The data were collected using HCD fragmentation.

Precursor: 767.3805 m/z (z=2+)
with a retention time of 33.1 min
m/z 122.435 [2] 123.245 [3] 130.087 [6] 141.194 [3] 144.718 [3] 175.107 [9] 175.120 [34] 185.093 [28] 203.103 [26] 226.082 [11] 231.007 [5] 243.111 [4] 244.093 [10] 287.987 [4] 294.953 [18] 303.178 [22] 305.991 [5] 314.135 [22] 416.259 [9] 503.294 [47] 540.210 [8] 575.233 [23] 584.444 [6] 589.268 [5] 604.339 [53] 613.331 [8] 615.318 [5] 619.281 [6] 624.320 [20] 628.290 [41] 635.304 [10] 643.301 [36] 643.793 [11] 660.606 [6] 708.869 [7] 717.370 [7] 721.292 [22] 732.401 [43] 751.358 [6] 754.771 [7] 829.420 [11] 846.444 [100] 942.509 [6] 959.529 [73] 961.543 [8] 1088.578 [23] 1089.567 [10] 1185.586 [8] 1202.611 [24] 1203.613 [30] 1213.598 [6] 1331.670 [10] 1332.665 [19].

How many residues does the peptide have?
13 residues long.

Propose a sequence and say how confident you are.
TTENELNQTSLQR
Estimated confidence: very high, 99%

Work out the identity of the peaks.
- a2, 175.11
- y1, 175.12
- b2-H2O, 185.09
- b2, 203.10
- internal EN-H2O, 226.08
- internal NQ, 243.11
- internal EN, 244.09
- y2, 303.18
- b3-H2O, 314.14
- y3, 416.26
- y4, 503.29
- b5, 575.23
- y5, 604.34
- y6, 732.40
- y7-NH3, 829.42
- y7, 846.44
- y8-NH3, 942.51
- y8, 959.53
- y9, 1088.58
- y10-NH3, 1185.59
- y10, 1202.61
- y10 iso1, 1203.61

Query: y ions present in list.
y1, y2, y3, y4, y5, y6, y7, y8, y9 and y10.

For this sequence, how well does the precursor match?
Compared with the calculated m/z (767.3788), the error amounts to +2.2 ppm.

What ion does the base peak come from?
The ion observed at m/z 846.444 is y7. It represents the last 7 residues (NQTSLQR), charge 1+.